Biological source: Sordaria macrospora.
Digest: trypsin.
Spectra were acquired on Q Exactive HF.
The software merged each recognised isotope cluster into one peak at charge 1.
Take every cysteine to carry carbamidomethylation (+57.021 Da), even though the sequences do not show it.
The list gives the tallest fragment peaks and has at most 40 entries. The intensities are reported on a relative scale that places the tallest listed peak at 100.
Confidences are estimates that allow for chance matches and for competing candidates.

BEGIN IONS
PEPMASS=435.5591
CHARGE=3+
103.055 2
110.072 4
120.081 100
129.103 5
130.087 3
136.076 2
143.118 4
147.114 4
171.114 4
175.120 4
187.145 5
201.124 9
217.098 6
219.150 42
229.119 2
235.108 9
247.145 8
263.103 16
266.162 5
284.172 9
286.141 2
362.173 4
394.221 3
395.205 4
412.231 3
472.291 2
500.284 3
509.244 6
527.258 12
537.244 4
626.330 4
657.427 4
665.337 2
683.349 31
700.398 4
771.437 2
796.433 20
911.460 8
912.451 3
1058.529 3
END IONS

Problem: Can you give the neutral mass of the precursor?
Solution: With 1.00728 as the proton mass, (m/z − 1.00728) × 3 = 1303.655 Da.

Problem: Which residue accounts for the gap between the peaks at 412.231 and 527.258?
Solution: It works out to 115.027, which fits aspartate (D) (residue mass 115.027).

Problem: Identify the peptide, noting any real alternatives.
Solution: FVFDLGVDQHK
Probability correct: 0.99
Alternative assignments: none in contention

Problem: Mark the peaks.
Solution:
mz,ion
110.07,immonium H
120.08,immonium F
129.10,y1-H2O
130.09,y1-NH3
143.12,internal LG-CO
147.11,y1
171.11,internal LG
201.12,internal DL-CO
219.15,a2
229.12,internal DL
235.11,internal FD-CO
247.15,b2
263.10,internal FD
266.16,y2-H2O
284.17,y2
286.14,internal DLG
362.17,internal VFD
394.22,y3-H2O
395.21,y3-NH3
412.23,y3
509.24,b4
527.26,y4
626.33,y5
665.34,y6-H2O
683.35,y6
796.43,y7
911.46,y8
1058.53,y9

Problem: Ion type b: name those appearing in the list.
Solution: b2 and b4.

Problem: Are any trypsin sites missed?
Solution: No, none.